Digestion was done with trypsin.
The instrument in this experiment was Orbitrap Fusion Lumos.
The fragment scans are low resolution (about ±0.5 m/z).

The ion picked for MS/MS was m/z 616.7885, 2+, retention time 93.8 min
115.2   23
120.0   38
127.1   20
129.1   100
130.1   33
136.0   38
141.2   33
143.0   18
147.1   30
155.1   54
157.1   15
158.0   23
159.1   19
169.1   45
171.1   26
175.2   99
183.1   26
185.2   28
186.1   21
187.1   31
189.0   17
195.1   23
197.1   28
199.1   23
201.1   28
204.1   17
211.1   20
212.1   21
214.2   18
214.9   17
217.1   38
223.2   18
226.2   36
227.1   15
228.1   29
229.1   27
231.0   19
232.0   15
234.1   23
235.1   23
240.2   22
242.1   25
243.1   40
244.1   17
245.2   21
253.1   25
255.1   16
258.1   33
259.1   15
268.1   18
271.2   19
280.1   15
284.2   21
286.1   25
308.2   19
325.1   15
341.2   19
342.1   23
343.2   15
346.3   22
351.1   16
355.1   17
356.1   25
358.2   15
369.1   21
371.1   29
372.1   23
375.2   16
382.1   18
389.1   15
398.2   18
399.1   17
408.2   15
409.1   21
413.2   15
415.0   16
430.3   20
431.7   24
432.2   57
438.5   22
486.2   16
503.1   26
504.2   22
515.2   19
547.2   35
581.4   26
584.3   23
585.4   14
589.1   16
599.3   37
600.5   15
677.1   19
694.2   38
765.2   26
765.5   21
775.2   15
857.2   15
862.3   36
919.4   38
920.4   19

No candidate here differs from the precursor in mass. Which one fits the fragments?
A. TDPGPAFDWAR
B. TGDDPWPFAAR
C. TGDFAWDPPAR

A, sequence TDPGPAFDWAR.

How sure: confident
Fragment matches: 120.0 (immonium F), 157.1 (y1-18), 175.2 (y1), 189.0 (a2), 199.1 (b2-18), 217.1 (b2), 228.1 (y2-18), 286.1 (a3), 371.1 (b4), 432.2 (y3), 547.2 (y4), 694.2 (y5), 862.3 (y7), 919.4 (y8), 920.4 (y8+i)